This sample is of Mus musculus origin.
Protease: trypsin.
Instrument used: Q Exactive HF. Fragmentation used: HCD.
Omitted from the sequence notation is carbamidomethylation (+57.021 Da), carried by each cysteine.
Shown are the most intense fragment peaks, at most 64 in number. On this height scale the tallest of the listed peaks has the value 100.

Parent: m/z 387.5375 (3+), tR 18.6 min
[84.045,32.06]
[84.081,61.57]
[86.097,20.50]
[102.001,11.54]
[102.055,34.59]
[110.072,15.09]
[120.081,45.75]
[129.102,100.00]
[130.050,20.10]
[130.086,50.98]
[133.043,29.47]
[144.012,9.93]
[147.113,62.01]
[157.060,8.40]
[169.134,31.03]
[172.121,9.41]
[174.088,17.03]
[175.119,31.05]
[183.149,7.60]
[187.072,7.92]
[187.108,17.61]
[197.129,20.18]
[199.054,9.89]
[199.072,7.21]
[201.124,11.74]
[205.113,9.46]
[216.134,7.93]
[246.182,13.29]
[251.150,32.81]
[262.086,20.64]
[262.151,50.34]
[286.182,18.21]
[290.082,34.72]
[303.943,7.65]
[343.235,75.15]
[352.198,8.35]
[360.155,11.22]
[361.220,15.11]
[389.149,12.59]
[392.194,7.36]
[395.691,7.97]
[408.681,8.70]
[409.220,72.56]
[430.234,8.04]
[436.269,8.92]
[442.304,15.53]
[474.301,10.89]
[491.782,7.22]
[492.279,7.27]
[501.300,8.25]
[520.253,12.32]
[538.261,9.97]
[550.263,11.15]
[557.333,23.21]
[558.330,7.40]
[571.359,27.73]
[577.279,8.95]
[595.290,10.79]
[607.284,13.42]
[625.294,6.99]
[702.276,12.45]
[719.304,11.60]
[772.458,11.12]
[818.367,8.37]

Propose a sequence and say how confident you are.
CEVSKDVPVK
Confidence in the match: secure

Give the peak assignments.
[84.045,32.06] [immonium E-H2O]
[84.081,61.57] [immonium K-NH3]
[86.097,20.50] [?]
[102.001,11.54] [?]
[102.055,34.59] [immonium E]
[110.072,15.09] [?]
[120.081,45.75] [?]
[129.102,100.00] [y1-H2O]
[130.050,20.10] [?]
[130.086,50.98] [y1-NH3]
[133.043,29.47] [a1]
[144.012,9.93] [?]
[147.113,62.01] [y1]
[157.060,8.40] [?]
[169.134,31.03] [?]
[172.121,9.41] [y3²⁺]
[174.088,17.03] [?]
[175.119,31.05] [?]
[183.149,7.60] [?]
[187.072,7.92] [?]
[187.108,17.61] [?]
[197.129,20.18] [?]
[199.054,9.89] [?]
[199.072,7.21] [?]
[201.124,11.74] [?]
[205.113,9.46] [?]
[216.134,7.93] [?]
[246.182,13.29] [y2]
[251.150,32.81] [?]
[262.086,20.64] [a2]
[262.151,50.34] [?]
[286.182,18.21] [?]
[290.082,34.72] [b2]
[303.943,7.65] [?]
[343.235,75.15] [y3]
[352.198,8.35] [?]
[360.155,11.22] [b6²⁺]
[361.220,15.11] [?]
[389.149,12.59] [b3]
[392.194,7.36] [?]
[395.691,7.97] [?]
[408.681,8.70] [?]
[409.220,72.56] [?]
[430.234,8.04] [internal VSKD]
[436.269,8.92] [y8²⁺]
[442.304,15.53] [y4]
[474.301,10.89] [?]
[491.782,7.22] [y9-H2O²⁺]
[492.279,7.27] [y9-NH3²⁺]
[501.300,8.25] [?]
[520.253,12.32] [?]
[538.261,9.97] [?]
[550.263,11.15] [?]
[557.333,23.21] [y5]
[558.330,7.40] [?]
[571.359,27.73] [?]
[577.279,8.95] [?]
[595.290,10.79] [?]
[607.284,13.42] [?]
[625.294,6.99] [?]
[702.276,12.45] [b6-NH3]
[719.304,11.60] [b6]
[772.458,11.12] [y7]
[818.367,8.37] [b7]
Probable second peptide in the scan: LHTESGEFSR/3 at m/z 388.19, with y1 (175.12), b2 (251.15), y2 (262.15), b3 (352.20), y3 (409.22), y4 (538.26), b6 (625.29)